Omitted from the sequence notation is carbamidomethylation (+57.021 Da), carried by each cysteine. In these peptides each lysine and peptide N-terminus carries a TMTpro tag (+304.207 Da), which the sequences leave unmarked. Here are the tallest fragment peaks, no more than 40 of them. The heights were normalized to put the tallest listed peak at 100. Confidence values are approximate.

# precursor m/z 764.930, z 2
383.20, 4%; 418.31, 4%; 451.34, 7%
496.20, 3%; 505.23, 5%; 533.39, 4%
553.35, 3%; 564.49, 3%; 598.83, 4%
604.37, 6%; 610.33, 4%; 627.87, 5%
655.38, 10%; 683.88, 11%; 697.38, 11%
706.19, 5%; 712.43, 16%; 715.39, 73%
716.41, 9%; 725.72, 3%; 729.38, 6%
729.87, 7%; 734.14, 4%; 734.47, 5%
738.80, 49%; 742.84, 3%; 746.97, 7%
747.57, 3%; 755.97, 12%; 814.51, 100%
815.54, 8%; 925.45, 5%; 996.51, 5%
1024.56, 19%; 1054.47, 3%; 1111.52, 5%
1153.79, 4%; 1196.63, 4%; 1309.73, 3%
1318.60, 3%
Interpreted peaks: 418.31 -> b_1, 505.23 -> y_6, 533.39 -> b_2, 604.37 -> b_3, 697.38 -> y_8-18, 715.39 -> y_8, 716.41 -> y_8 iso1, 755.97 -> parent-18^2+, 814.51 -> b_5, 815.54 -> b_5 iso1, 925.45 -> y_10, 996.51 -> y_11, 1024.56 -> b_7, 1111.52 -> y_12, 1196.63 -> b_9, 1309.73 -> b_10
Leading candidate: LDAPIPIGDLGGS
ID confidence: secure
Mods: only the fixed ones | Calculated mass: 1527.8469 Da | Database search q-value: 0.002 | Protein: Protein PhoH2 (KY5_5154, A0A291QEY8) | Species: Streptomyces formicae | Precursor neutral mass: 1527.845 Da | Peptide ends: one end was not made by the enzyme

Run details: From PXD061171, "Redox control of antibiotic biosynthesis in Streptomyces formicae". The origin of the sample is Streptomyces formicae. Conditions of this sample: material: whole-cell biomass; medium: SFM agar; time: 5 days growth. The protease used was trypsin. Instrument and fragmentation method: Orbitrap Eclipse, CID. MS2 resolution: low (0.5 m/z tolerance).